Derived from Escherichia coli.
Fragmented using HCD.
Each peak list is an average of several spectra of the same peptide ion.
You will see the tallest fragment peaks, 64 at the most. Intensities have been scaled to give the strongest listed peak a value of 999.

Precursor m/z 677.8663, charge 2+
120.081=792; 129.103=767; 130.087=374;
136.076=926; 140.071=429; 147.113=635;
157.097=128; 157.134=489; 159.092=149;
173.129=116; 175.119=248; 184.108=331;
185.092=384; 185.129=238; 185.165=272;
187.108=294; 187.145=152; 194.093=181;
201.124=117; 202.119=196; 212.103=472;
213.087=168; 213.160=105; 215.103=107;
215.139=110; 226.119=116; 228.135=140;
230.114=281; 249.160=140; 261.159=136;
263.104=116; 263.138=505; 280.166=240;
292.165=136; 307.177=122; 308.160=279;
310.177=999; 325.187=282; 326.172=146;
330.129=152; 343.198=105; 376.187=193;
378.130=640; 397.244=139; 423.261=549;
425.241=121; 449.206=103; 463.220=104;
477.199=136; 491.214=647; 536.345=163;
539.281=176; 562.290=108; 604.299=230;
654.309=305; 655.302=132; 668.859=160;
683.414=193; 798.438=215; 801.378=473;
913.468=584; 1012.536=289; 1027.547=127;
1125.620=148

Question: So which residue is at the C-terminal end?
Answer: Lysine, written K.

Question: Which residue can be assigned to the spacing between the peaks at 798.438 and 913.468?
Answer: A gap of 115.030 fits aspartate (D), residue mass 115.027.

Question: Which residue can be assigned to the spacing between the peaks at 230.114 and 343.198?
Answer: Gap 113.084: leucine or isoleucine (L/I), residue mass 113.084.

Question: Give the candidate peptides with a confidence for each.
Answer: QTLVDDFIIYK
Posterior probability: 99%
Alternatives: none in contention

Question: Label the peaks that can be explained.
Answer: 147.113: y1+; 310.177: y2+; 423.261: y3+; 536.345: y4+; 683.414: y5+; 798.438: y6+; 913.468: y7+; 1012.536: y8+; 1125.620: y9+; 230.114: b2+; 343.198: b3+; 129.103: y1-H2O+; 130.087: y1-NH3+; 292.165: y2-H2O+; 212.103: b2-H2O+; 213.087: b2-NH3+; 325.187: b3-H2O+; 326.172: b3-NH3+; 425.241: b4-NH3+; 539.281: b5-H2O+; 654.309: b6-H2O+; 801.378: b7-H2O+; 1027.547: b9-H2O+; 202.119: a2+; 668.859: precursor-H2O++; 185.165: int LV-CO; 187.108: int VD-CO; 187.145: int TL-CO; 213.160: int LV; 215.103: int VD; 215.139: int TL; 261.159: int FI; 263.104: int DF; 330.129: int VDD; 376.187: int DFI; 378.130: int DDF; 477.199: int VDDF; 491.214: int DDFI; 120.081: imm F; 136.076: imm Y; 655.302: b6-H2O+ iso1